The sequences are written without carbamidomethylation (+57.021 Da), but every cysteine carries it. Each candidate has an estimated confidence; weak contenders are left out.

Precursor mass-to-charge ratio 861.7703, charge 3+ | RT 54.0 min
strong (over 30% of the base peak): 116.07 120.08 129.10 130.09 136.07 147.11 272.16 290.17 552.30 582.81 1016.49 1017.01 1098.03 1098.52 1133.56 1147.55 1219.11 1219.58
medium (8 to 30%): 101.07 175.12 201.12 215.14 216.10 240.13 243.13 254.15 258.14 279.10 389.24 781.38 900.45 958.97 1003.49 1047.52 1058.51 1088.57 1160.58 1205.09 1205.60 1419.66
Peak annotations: 147.11 is y1 +K | 290.17 is y2 +E(me) | 389.24 is y3 +V | 552.30 is y4 +Y | 582.81 is y9^2 | 243.13 is b2 +LE | 1058.51 is b10 | 1419.66 is b13 +FVD | 958.97 is b17^2 | 1016.49 is b18^2 +D | 1098.03 is b19^2 +Y | 1147.55 is b20^2 +V | 1219.11 is b21^2 +E(me) | 129.10 is y1-H2O | 130.09 is y1-NH3 | 1133.56 is y19-H2O^2 | 215.14 is a2 | 272.16 is a3 | 279.10 is DY internal | 120.08 is Imm-F | 136.07 is Imm-Y
Possible peptides:
1. LEGDRESTLGFVDLLRDDYVE(me)K | 40%

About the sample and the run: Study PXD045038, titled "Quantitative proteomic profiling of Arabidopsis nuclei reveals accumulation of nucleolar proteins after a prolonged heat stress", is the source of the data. The sample comes from Arabidopsis thaliana. Sample details: strain: Col-0; material: seedling nuclei; time: 15-day-old seedlings; medium: MS medium with 1% sucrose; extract: nuclear protein extract. Protease: trypsin. Analysis was carried out on Q Exactive Plus.